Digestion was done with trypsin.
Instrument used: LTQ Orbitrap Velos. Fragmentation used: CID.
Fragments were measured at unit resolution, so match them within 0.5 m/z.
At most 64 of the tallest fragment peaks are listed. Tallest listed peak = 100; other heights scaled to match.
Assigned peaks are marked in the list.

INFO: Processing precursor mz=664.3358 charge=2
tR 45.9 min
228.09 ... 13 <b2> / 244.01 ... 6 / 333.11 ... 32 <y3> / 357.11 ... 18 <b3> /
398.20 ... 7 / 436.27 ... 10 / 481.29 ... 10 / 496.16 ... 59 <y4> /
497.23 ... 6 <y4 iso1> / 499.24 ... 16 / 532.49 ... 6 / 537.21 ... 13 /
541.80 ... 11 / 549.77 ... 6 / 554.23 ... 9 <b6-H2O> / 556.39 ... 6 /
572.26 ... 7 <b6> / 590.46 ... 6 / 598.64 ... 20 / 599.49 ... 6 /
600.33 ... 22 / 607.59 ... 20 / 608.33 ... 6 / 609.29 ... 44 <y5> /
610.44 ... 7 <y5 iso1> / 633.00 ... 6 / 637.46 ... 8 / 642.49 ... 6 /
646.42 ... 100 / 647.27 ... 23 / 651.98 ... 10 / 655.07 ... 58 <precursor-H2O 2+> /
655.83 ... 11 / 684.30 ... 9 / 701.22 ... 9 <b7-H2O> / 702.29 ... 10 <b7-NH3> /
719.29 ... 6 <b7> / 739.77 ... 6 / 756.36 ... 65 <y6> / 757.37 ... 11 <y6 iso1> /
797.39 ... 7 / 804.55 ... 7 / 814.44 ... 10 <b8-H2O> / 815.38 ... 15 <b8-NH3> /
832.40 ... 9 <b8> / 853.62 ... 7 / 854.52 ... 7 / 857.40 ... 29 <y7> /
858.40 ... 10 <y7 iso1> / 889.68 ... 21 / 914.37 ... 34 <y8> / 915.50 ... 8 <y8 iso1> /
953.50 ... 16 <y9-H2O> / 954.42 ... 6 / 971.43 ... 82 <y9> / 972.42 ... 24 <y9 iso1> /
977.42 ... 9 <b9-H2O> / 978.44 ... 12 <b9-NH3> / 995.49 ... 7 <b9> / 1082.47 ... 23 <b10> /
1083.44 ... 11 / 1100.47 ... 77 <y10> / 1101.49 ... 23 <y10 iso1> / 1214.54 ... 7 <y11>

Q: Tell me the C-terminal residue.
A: The residue is arginine (R).

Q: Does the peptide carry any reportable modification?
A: Negative.

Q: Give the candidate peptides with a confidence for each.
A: INEGGTFLYSAR
Probability: 99%

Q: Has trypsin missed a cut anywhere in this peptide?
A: No missed cleavages.